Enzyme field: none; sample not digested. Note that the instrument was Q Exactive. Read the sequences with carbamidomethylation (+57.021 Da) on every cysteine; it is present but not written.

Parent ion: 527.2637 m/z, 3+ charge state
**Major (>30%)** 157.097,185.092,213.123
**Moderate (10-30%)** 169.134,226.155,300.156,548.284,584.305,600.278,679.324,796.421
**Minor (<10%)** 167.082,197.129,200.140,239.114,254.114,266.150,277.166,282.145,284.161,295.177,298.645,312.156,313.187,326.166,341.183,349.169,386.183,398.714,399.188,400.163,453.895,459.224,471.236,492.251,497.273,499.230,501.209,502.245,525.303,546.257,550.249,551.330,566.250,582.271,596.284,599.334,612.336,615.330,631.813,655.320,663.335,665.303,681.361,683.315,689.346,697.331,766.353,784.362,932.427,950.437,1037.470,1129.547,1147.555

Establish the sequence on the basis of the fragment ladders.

Taking the precursor at m/z 527.2637 with its charge of 3+, we get a neutral mass of 1578.769 Da.

Start at 19.018 (water plus a proton) and follow the y series from the C-terminus:
y2 213.123: +194.105 = a mass that would fit P + P
y3 300.156: +87.033 = S
y5 525.303: +225.147 = maybe K + P; order not shown
y6 612.336: +87.033 = S
y8 796.421: +184.085 = maybe P + S; order not shown
End of the y ladder to MH+: 783.36 = a gap (residues unknown)

For the b series, read from the N-terminus and start from a proton (1.007):
b2 185.092: +184.085 = maybe P + S; order not shown
b3 284.161: +99.069 = V
b4 399.188: +115.027 = D
b5 546.257: +147.069 = F
b6 683.315: +137.058 = H
b7 784.362: +101.047 = T

Putting the steps together: {184.085}VDFHT{184.085}S{225.147}S{194.105}. This is not a full sequence.

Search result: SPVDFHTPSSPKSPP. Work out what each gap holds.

- SP: calculated 184.085, observed 184.085
- PS: calculated 184.085, observed 184.085
- PK: calculated 225.148, observed 225.147
- PP: calculated 194.106, observed 194.105
The whole peptide comes to 1578.768 Da, against 1578.769 measured.

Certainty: secure
Fragment matches: 213.12 -> y2, 157.10 -> a2, 185.09 -> b2, 226.16 -> internal PK, 169.13 -> internal PV-CO, 584.31 -> internal PSSPKS, 796.42 -> y8, 300.16 -> y3, 313.19 -> internal SPK, 497.27 -> internal PSSPK, 398.71 -> y8++, 784.36 -> b7, 501.21 -> internal DFHT, 525.30 -> y5, 197.13 -> internal PV, 312.16 -> internal PVD, 399.19 -> b4, 683.32 -> b6, 239.11 -> internal HT, 596.28 -> internal PVDFH, 284.16 -> b3, 631.81 -> b12-H2O++, 400.16 -> internal DFH, 665.30 -> b6-H2O, 167.08 -> b2-H2O, 341.18 -> y7-H2O++, 697.33 -> internal PVDFHT, 386.18 -> internal FHT, 546.26 -> b5, 681.36 -> y7-H2O, 459.22 -> internal PVDF, 655.32 -> a6, 1037.47 -> b10-H2O, 282.15 -> y3-H2O, 499.23 -> internal VDFH, 766.35 -> b7-H2O, 950.44 -> b9-H2O, 295.18 -> internal SPK-H2O, 266.15 -> b3-H2O, 612.34 -> y6, 689.35 -> y13-H2O++